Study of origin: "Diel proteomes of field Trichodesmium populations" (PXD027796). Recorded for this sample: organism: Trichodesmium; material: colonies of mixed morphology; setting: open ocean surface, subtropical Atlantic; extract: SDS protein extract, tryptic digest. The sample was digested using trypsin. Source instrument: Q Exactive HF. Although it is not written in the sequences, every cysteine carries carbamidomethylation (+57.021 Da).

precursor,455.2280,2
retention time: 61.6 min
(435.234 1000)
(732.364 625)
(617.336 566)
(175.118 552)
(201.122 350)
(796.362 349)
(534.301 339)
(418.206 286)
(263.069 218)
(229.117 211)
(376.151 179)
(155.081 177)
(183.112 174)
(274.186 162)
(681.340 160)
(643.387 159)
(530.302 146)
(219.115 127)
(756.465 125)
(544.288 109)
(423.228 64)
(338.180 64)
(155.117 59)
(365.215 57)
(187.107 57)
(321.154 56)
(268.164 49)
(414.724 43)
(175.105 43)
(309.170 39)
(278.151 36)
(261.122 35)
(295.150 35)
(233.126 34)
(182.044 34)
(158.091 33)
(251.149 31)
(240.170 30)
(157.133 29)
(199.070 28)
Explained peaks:
ion	m/z
y(1)-NH3	158.09
y(1)	175.12
a(2)	201.12
b(2)	229.12
int(PY-CO)	233.13
int(PY)	261.12
int(DM[Oxidation])	263.07
y(2)-NH3	321.15
y(2)	338.18
b(3)	376.15
y(3)-NH3	418.21
parent-CH4SO++	423.23
y(3)	435.23
y(4)	534.30
y(5)-CH4SO	617.34
y(5)	681.34
y(6)-CH4SO	732.36
y(6)	796.36
Peptide: LDM[Oxidation]VPYR
P(correct): 0.99
Chemical formula: C40H64N10O12S; Calculated monoisotopic mass: 908.4426 Da; Matched intensity: 75%; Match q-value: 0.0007; Measured neutral mass: 908.441 Da; Specificity: one end was not made by the enzyme; Order not shown by the fragments: none